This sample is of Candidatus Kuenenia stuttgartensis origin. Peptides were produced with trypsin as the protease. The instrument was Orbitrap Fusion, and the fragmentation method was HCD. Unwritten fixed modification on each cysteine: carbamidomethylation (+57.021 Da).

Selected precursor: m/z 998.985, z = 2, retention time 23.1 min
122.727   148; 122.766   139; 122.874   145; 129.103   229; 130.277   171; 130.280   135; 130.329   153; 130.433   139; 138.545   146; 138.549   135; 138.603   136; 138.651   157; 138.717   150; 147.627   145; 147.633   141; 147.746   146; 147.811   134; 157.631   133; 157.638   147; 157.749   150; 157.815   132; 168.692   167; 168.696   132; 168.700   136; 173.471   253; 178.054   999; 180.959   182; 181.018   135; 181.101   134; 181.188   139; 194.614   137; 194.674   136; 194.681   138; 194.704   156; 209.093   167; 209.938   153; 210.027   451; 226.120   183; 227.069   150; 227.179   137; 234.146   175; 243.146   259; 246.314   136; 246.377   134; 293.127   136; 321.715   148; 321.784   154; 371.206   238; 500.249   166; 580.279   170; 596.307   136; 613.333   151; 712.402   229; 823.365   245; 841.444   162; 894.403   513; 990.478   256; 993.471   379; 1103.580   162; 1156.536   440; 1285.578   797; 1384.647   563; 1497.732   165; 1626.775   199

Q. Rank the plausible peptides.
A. NKQELVEYVANECSVSK, probability 99%

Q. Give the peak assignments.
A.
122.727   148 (?); 122.766   139 (?); 122.874   145 (?); 129.103   229 (y1-H2O); 130.277   171 (?); 130.280   135 (?); 130.329   153 (?); 130.433   139 (?); 138.545   146 (?); 138.549   135 (?); 138.603   136 (?); 138.651   157 (?); 138.717   150 (?); 147.627   145 (?); 147.633   141 (?); 147.746   146 (?); 147.811   134 (?); 157.631   133 (?); 157.638   147 (?); 157.749   150 (?); 157.815   132 (?); 168.692   167 (?); 168.696   132 (?); 168.700   136 (?); 173.471   253 (?); 178.054   999 (?); 180.959   182 (?); 181.018   135 (?); 181.101   134 (?); 181.188   139 (?); 194.614   137 (?); 194.674   136 (?); 194.681   138 (?); 194.704   156 (?); 209.093   167 (?); 209.938   153 (?); 210.027   451 (?); 226.120   183 (b2-NH3); 227.069   150 (?); 227.179   137 (?); 234.146   175 (y2); 243.146   259 (b2); 246.314   136 (?); 246.377   134 (?); 293.127   136 (?); 321.715   148 (?); 321.784   154 (?); 371.206   238 (b3); 500.249   166 (b4); 580.279   170 (y5); 596.307   136 (b5-NH3); 613.333   151 (b5); 712.402   229 (b6); 823.365   245 (y7); 841.444   162 (b7); 894.403   513 (y8); 990.478   256 (parent-NH3++); 993.471   379 (y9); 1103.580   162 (b9); 1156.536   440 (y10); 1285.578   797 (y11); 1384.647   563 (y12); 1497.732   165 (y13); 1626.775   199 (y14)

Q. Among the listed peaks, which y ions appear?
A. y2, y5, y7, y8, y9, y10, y11, y12, y13 and y14.

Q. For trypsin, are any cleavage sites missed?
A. 1 found, after K2.

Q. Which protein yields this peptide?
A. DNA-binding protein HU-alpha (hup, Q1Q4Q2, Kuenenia stuttgartiensis), residues 2 to 18.

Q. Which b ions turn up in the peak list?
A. b2, b3, b4, b5, b6, b7 and b9.